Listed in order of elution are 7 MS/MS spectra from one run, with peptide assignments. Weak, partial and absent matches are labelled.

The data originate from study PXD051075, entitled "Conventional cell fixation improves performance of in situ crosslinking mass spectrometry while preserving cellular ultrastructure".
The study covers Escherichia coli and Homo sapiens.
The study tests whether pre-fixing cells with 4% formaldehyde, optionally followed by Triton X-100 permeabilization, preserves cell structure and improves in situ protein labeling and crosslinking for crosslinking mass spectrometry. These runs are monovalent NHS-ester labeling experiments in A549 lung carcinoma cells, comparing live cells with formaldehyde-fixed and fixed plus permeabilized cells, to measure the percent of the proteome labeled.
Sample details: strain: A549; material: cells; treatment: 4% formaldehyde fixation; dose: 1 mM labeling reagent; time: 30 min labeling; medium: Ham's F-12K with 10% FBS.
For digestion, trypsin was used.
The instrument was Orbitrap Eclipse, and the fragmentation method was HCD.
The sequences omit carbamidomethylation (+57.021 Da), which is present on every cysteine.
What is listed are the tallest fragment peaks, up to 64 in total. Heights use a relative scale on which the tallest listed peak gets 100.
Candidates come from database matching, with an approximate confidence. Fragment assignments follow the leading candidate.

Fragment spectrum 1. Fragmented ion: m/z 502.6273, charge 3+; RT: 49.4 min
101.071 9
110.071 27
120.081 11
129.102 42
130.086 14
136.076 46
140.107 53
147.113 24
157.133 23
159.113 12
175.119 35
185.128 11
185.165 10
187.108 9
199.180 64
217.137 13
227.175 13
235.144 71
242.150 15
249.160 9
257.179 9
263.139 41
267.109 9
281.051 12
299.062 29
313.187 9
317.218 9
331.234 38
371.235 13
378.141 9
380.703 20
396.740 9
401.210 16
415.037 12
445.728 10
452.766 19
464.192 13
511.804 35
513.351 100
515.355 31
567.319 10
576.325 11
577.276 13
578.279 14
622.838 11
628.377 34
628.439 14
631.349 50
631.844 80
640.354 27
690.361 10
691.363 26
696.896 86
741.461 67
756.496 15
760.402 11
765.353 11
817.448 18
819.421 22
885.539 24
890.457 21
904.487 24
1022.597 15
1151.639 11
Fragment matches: 147.11 (y1), 331.23 (y2), 515.36 (y3), 628.44 (y4), 756.50 (y5), 885.54 (y6), 1022.60 (y7), 511.80 (y7²⁺), 1151.64 (y8), 576.33 (y8²⁺), 640.35 (y9²⁺), 696.90 (y10²⁺), 227.18 (b2), 129.10 (y1-H2O), 130.09 (y1-NH3), 567.32 (y8-H2O²⁺), 631.35 (y9-H2O²⁺), 631.84 (y9-NH3²⁺), 199.18 (a2), 101.07 (imm. Q), 110.07 (imm. H)
Assignment: ILQEHEQIK[Propionyl]K[Propionyl]K 90%
Elemental formula: C68H116N18O20; Precursor neutral mass: 1504.860 Da; Order taken from the database: none

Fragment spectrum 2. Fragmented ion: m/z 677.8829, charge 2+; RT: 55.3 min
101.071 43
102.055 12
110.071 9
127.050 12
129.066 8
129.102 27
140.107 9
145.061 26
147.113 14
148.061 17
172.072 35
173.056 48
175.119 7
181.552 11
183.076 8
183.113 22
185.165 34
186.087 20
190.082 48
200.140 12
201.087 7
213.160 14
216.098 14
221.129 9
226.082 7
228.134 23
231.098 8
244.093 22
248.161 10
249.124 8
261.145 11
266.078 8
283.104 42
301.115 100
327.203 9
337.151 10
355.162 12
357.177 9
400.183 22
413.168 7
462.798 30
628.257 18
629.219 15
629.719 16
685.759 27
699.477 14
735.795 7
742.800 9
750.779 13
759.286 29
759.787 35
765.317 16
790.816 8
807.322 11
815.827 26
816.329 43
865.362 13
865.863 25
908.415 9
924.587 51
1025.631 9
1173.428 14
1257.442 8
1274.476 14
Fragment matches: 147.11 (y1), 699.48 (y5), 924.59 (y7), 462.80 (y7²⁺), 1025.63 (y8), 201.09 (b2), 129.10 (y1-H2O), 183.08 (b2-H2O), 413.17 (b4-H2O), 102.06 (a1), 101.07 (imm. Q)
Assignment: EAETPQAK[Propionyl]K[Propionyl]IK 40%; alternatively another sequence or form 60%
Precursor neutral mass: 1353.751 Da

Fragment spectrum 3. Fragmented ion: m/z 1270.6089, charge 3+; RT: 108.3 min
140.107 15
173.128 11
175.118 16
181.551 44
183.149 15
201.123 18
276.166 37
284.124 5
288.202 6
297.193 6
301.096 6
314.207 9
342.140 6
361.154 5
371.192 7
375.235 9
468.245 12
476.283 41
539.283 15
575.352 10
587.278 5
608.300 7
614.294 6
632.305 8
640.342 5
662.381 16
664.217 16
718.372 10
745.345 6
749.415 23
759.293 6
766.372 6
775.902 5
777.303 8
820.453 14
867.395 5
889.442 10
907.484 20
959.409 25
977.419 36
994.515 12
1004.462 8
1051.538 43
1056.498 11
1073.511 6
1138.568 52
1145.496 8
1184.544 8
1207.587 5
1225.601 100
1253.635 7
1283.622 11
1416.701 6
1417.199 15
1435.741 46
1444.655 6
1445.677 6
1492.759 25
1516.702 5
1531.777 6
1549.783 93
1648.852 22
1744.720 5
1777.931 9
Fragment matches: 175.12 (y1), 276.17 (y2), 375.24 (y3), 476.28 (y4), 575.35 (y5), 662.38 (y6), 749.42 (y7), 820.45 (y8), 907.48 (y9), 994.52 (y10), 1051.54 (y11), 1138.57 (y12), 1225.60 (y13), 1435.74 (y15), 718.37 (y15²⁺), 1492.76 (y16), 1549.78 (y17), 1648.85 (y18), 1416.70 (y31²⁺), 201.12 (b2), 314.21 (b3), 632.31 (b6), 977.42 (b9), 1444.66 (b13), 1207.59 (y13-H2O), 1531.78 (y17-H2O), 614.29 (b6-H2O), 959.41 (b9-H2O), 173.13 (a2), 284.12 (int PAD), 371.19 (int ADK[Propionyl]), 468.25 (int PADK[Propionyl]), 539.28 (int PADK[Propionyl]A), 1417.20 (y31²⁺ iso1)
Assignment: TVLCGTCGQPADK[Propionyl]ASASGSGAQVGGPISSGSSASSVTVTR as its M+1 isotope 90%
Elemental formula: C153H258N48O61S2; Precursor neutral mass: 3808.805 Da (M+1 peak); Order taken from the database: T1-V2, C4-T6, C7-Q9, P10-K13, A14-Q22, P26-I27

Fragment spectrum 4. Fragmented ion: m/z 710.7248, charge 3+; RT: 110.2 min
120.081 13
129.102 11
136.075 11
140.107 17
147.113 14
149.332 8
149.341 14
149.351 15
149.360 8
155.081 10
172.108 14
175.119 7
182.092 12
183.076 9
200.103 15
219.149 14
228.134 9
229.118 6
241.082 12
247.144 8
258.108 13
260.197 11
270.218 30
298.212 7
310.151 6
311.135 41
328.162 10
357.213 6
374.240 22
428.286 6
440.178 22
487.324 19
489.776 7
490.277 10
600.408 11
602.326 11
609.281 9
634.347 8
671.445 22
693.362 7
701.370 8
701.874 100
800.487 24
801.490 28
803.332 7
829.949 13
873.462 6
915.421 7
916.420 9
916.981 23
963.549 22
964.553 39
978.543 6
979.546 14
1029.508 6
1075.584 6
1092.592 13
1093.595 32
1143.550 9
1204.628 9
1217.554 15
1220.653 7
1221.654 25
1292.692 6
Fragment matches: 175.12 (y1), 829.95 (y15²⁺), 873.46 (y16²⁺), 916.98 (y17²⁺), 298.21 (b2), 270.22 (a2)
Assignment: K[Propionyl]ISSPTGSKDLQMVNISLR 40%; alternatively another sequence or form 60%
Precursor neutral mass: 2129.153 Da

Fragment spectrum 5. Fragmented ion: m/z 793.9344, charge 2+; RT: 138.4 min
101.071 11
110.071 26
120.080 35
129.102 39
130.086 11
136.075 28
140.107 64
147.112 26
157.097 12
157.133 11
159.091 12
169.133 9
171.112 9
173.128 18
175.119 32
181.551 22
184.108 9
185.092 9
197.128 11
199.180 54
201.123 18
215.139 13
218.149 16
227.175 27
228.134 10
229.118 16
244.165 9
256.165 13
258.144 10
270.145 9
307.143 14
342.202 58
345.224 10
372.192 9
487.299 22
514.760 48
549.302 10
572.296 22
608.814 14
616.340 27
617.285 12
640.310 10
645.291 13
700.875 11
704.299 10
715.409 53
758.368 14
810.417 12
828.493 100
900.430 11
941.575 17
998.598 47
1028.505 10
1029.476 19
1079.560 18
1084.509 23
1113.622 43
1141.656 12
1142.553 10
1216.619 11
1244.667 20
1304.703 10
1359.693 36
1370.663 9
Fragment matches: 175.12 (y1), 487.30 (y3), 616.34 (y4), 715.41 (y5), 828.49 (y6), 941.58 (y7), 998.60 (y8), 1113.62 (y9), 1244.67 (y10), 1359.69 (y11), 227.18 (b2), 342.20 (b3), 645.29 (b6), 758.37 (b7), 199.18 (a2), 171.11 (int GI), 201.12 (int LD-CO), 229.12 (int LD), 101.07 (imm. Q)
Assignment: LLDMDGIIVEK[Propionyl]QR as its M+1 isotope 90%
Elemental formula: C69H120N18O22S; Precursor neutral mass: 1585.854 Da (M+1 peak); Order taken from the database: K11-Q12

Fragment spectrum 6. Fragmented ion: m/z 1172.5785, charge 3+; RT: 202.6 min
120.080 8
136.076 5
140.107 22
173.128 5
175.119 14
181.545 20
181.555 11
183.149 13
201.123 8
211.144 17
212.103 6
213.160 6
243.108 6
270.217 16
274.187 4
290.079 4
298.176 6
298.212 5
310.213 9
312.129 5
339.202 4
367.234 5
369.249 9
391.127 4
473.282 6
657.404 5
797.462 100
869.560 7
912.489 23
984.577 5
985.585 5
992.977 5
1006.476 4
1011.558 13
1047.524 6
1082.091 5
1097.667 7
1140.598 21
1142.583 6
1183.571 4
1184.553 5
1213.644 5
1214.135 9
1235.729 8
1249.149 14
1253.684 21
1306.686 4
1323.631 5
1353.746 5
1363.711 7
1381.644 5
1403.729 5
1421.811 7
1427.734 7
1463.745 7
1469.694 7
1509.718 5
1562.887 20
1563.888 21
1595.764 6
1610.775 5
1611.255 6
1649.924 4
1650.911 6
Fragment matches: 175.12 (y1), 657.40 (y5), 869.56 (y7), 984.58 (y8), 1097.67 (y9), 1213.64 (y19²⁺), 1249.15 (y20²⁺), 1427.73 (y23²⁺), 201.12 (b2), 173.13 (a2), 136.08 (imm. Y), 985.59 (y8 iso1), 1214.14 (y19²⁺ iso1)
Assignment: LSTCEAEDIATYEQN[Deamidated]LQQWHLDLVQLIQR 55%; alternatively LSTCEAEDIATYEQNLQQ[Deamidated]WHLDLVQLIQR 10%; alternatively LSTCEAEDIATYEQNLQ[Deamidated]QWHLDLVQLIQR 10%; alternatively LSTCEAEDIATYEQ[Deamidated]NLQQWHLDLVQLIQR 5%; alternatively another sequence or form 20%
Too few site-determining ions to place the modification firmly.
Precursor neutral mass: 3514.714 Da

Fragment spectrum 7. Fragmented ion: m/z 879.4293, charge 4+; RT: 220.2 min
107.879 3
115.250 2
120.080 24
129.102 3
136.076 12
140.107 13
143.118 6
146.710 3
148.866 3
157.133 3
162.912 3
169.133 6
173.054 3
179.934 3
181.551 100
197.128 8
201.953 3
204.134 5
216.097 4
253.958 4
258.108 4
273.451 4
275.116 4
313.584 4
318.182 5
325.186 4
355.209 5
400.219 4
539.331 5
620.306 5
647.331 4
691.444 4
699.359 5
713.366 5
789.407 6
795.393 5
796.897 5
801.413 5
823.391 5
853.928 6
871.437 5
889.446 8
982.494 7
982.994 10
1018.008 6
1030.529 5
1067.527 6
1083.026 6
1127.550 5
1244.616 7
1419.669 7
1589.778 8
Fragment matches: 355.21 (y3), 539.33 (y5), 699.36 (y6), 1419.67 (y12), 1589.78 (y14), 795.39 (y14²⁺), 982.99 (y17²⁺), 1083.03 (y19²⁺), 620.31 (b6), 129.10 (y1-H2O), 318.18 (int GLF), 120.08 (imm. F), 136.08 (imm. Y)
Assignment: FQSSAVMALQEASEAYLVGLFEDTN[Deamidated]LCAIHAK 75%; alternatively another sequence or form 25%
Precursor neutral mass: 3513.688 Da